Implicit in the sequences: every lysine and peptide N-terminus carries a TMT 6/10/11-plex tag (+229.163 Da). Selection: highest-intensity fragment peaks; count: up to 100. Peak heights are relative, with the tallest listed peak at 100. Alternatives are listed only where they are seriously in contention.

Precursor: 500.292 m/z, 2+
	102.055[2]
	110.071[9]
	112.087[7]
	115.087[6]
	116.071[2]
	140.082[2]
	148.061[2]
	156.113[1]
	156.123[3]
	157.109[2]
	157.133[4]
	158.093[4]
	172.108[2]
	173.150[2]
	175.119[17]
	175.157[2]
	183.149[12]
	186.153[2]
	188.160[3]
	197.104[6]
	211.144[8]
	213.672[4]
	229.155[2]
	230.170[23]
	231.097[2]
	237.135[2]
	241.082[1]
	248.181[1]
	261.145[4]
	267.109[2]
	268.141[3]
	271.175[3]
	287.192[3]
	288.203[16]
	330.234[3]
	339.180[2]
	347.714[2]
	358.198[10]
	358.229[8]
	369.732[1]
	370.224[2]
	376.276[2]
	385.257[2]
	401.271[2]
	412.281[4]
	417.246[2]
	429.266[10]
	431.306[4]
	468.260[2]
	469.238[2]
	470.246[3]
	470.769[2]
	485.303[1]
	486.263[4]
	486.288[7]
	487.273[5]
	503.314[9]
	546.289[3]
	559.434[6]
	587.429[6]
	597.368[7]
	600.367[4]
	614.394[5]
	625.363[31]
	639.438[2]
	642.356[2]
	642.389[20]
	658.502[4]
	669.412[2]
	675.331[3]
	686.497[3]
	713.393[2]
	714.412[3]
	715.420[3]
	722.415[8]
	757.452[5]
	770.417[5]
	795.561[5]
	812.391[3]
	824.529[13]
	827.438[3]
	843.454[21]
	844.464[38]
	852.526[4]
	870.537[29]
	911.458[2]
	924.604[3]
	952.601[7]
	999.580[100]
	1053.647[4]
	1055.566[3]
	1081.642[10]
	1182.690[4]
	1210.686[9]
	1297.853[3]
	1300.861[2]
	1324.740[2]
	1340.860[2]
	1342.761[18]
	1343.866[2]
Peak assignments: y1 = 148.06, y2 = 261.15, y3 = 358.20, y6 = 642.36, y7 = 713.39, b1 = 287.19, b2 = 358.23, b3 = 429.27, b4 = 486.29, b5 = 642.39, b6^2 = 370.22, b7 = 852.53, b5-17 = 625.36, b6-17 = 722.42, a2 = 330.23, a3 = 401.27, a5 = 614.39, a7 = 824.53, p = 999.58, imm. E = 102.06, imm. R-17 = 112.09, cleaved tag = 230.17
Proposed peptide: GAAGRPLE (0.99)
Modified residues: only the fixed ones
Molecular formula: C40[13C]4H75N12[15N]O13
Explained intensity: 40%
Cleavages seen: 7 of 7
Source protein: Lamina-associated polypeptide 2, isoforms beta/gamma (TMPO, P42167)
Species: Homo sapiens
Peptide ends: one end was not made by the enzyme
Residues the ladder does not order: none

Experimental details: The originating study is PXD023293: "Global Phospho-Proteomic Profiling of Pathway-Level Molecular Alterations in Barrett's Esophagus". Sample from Homo sapiens. Experimental condition: material: esophageal biopsy; multiplexed: Barrett's esophagus, paired adjacent normal and non-Barrett's control biopsies. The protease used was trypsin. MS used: Q Exactive HF-X. These are deconvoluted peaks, so an ion of higher charge, the precursor included, can appear at its 1+ m/z.